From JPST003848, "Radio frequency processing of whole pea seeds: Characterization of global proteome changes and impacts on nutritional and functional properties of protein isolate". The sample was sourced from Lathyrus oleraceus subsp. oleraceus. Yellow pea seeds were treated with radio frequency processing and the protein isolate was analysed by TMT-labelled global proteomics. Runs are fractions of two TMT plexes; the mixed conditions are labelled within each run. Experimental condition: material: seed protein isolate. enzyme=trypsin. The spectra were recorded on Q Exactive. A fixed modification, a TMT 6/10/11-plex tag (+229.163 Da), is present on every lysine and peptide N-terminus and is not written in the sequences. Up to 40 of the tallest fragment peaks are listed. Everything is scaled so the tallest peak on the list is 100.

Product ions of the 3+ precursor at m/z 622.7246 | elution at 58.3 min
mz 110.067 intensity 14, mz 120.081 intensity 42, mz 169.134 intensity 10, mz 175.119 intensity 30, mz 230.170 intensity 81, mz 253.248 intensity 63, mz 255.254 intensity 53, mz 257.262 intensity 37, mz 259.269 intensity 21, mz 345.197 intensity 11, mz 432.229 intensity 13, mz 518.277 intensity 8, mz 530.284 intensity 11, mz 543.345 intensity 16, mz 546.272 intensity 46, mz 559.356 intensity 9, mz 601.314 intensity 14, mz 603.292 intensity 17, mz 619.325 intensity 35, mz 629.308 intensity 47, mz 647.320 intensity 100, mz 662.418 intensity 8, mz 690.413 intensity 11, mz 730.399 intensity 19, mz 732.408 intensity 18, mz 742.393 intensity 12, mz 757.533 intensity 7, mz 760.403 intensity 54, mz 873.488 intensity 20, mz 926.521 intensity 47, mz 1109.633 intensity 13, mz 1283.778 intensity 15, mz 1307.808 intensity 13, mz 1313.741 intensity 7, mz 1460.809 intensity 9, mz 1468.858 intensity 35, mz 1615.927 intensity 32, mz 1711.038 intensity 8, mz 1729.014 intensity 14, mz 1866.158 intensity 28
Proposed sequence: IGKPPQIDISALR
Match confidence: 0.90
Alternative assignments: -
PTMs: only the fixed ones
Calculated monoisotopic mass: 1865.1504 Da
Cleavages seen: 3 of 12
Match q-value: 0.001
Protein's organism: Pisum sativum
Neutral mass: 1865.152 Da
Peak assignments:
mz 110.067 intensity 14 (none), mz 120.081 intensity 42 (none), mz 169.134 intensity 10 (none), mz 175.119 intensity 30 (y1), mz 230.170 intensity 81 (tag ion), mz 253.248 intensity 63 (none), mz 255.254 intensity 53 (none), mz 257.262 intensity 37 (none), mz 259.269 intensity 21 (none), mz 345.197 intensity 11 (none), mz 432.229 intensity 13 (none), mz 518.277 intensity 8 (none), mz 530.284 intensity 11 (none), mz 543.345 intensity 16 (none), mz 546.272 intensity 46 (none), mz 559.356 intensity 9 (y5), mz 601.314 intensity 14 (none), mz 603.292 intensity 17 (none), mz 619.325 intensity 35 (none), mz 629.308 intensity 47 (none), mz 647.320 intensity 100 (none), mz 662.418 intensity 8 (none), mz 690.413 intensity 11 (none), mz 730.399 intensity 19 (none), mz 732.408 intensity 18 (none), mz 742.393 intensity 12 (none), mz 757.533 intensity 7 (b3), mz 760.403 intensity 54 (none), mz 873.488 intensity 20 (none), mz 926.521 intensity 47 (none), mz 1109.633 intensity 13 (y10), mz 1283.778 intensity 15 (none), mz 1307.808 intensity 13 (b8), mz 1313.741 intensity 7 (none), mz 1460.809 intensity 9 (none), mz 1468.858 intensity 35 (none), mz 1615.927 intensity 32 (none), mz 1711.038 intensity 8 (none), mz 1729.014 intensity 14 (none), mz 1866.158 intensity 28 (parent)
Probably co-isolated: DSNTLLFGQKPVTVFAHR (4+, m/z 622.86): 432.229 is b2 | 530.284 is y4 | 546.272 is b3 | 647.320 is b4 | 730.399 is y6 | 760.403 is b5 | 873.488 is b6 | 926.521 is y8 | 1283.778 is y9 | 1468.858 is y11 | 1615.927 is y12 | 1729.014 is y13